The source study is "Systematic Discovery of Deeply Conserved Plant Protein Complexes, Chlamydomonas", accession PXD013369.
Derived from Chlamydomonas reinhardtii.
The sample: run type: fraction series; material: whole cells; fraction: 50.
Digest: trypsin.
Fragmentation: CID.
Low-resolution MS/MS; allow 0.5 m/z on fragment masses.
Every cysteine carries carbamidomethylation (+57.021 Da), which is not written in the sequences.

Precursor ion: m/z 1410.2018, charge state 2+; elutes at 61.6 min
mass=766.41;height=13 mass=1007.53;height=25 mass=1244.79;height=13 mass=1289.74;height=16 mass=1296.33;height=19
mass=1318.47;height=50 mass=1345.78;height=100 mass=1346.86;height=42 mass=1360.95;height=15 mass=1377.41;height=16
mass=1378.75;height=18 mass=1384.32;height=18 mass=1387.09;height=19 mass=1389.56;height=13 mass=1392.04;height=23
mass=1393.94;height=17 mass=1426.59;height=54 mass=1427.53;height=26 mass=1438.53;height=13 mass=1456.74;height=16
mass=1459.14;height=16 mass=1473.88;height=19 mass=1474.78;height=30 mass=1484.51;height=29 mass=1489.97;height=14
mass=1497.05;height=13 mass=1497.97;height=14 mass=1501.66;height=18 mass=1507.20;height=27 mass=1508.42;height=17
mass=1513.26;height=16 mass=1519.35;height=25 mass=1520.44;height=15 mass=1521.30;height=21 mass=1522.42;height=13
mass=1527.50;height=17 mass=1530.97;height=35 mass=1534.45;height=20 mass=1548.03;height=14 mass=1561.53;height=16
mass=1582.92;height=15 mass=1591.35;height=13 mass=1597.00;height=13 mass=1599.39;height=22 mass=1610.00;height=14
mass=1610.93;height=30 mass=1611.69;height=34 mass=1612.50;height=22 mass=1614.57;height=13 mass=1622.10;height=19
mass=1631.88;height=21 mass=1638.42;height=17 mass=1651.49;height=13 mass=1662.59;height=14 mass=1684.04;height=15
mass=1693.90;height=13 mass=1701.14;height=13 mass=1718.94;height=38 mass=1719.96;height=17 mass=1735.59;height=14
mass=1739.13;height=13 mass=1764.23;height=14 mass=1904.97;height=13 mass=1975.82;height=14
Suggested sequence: LAPNVFSDAWSTGGAPAAVAAVEAYVER (fairly confident)
Modifications: none
Error: -1.3 ppm
Matched intensity: 32%
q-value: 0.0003
Observed mass: 2818.389 Da
Stretches of unproven order: L1-A2, P3-A9, G14-A15, P16-V19, A20-V22, E23-R28
Assignments: 766.41 -> y6; 1007.53 -> y9; 1289.74 -> b12; 1318.47 -> y26(2+); 1345.78 -> y13; 1346.86 -> y13 13C; 1456.74 -> b15-H2O; 1473.88 -> y15; 1474.78 -> b15; 1530.97 -> y16; 1631.88 -> y17; 1718.94 -> y18; 1719.96 -> y18 13C; 1904.97 -> y19